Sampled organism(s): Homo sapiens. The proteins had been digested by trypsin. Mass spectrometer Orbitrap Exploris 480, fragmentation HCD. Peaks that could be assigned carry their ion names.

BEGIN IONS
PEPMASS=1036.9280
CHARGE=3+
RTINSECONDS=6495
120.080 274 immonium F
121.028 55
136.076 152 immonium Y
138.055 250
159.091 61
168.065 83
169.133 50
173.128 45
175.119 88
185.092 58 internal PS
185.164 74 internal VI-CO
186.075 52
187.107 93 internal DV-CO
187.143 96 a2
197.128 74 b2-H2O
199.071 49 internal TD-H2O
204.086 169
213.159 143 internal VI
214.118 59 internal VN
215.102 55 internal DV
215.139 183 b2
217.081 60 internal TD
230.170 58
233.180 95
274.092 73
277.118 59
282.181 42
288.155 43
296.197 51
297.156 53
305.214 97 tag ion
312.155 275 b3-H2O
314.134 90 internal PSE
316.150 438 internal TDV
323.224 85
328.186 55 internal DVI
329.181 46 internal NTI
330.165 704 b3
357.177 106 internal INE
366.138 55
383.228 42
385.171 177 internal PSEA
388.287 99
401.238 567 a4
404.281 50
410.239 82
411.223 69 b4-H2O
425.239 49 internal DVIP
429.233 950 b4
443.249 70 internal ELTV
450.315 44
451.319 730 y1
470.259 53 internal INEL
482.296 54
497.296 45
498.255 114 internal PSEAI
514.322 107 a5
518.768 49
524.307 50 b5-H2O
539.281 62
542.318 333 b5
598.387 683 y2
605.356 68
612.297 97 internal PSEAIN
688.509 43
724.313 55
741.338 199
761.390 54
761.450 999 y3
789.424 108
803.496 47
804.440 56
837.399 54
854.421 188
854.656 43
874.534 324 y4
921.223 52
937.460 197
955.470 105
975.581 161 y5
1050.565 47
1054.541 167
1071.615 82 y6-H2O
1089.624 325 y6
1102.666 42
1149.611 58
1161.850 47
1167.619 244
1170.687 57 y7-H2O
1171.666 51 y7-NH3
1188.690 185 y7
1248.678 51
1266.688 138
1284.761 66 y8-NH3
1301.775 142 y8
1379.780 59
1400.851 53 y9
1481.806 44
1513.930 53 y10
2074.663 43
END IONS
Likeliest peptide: ITDVIPSEAINELTVLVLVNTIYFK(+304.21)
Estimated probability: 98%
PTMs: a TMTpro tag on K25
Monoisotopic mass: 3107.7694 Da
Error: -2.3 ppm
Bond coverage: 14 of 24